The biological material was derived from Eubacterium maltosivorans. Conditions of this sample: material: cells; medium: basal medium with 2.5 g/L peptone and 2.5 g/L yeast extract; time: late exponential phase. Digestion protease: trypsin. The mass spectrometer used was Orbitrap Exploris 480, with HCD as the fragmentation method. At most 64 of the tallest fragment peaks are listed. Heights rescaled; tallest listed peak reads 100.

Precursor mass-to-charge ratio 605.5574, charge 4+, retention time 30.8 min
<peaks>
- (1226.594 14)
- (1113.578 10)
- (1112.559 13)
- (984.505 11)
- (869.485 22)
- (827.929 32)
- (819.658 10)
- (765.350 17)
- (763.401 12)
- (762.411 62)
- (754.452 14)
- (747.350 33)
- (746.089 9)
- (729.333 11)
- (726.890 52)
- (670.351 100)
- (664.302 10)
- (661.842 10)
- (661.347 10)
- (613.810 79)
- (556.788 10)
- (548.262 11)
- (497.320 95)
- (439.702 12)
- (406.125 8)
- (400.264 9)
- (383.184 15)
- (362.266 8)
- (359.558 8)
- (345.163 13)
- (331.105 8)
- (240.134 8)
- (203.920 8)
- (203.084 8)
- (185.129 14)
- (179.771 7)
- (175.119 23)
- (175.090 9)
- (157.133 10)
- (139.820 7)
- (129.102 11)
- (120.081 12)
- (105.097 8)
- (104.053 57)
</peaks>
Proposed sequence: VC[+71.0371]AFTATMAILNQDDEKPPKR
How sure: 0.45
Close rivals: none of these, probability 0.55
Neutral mass: 2418.200 Da
Peak assignments:
670.351  y11^2
497.320  y4
613.810  y10^2
762.411  y13^2
104.053  immonium M
726.890  y12^2
747.350  b7-H2O
827.929  y14^2
175.119  y1
869.485  y7
765.350  b7
1226.594  y10
185.129  internal-AI
754.452  y6
1112.559  y9
345.163  b3
120.081  immonium F
984.505  y8
548.262  y9-NH3^2
664.302  b6
157.133  internal-AI-CO
661.842  y11-NH3^2
661.347  y11-H2O^2
556.788  y9^2
175.090  internal-MA-CO
400.264  y3
203.084  internal-MA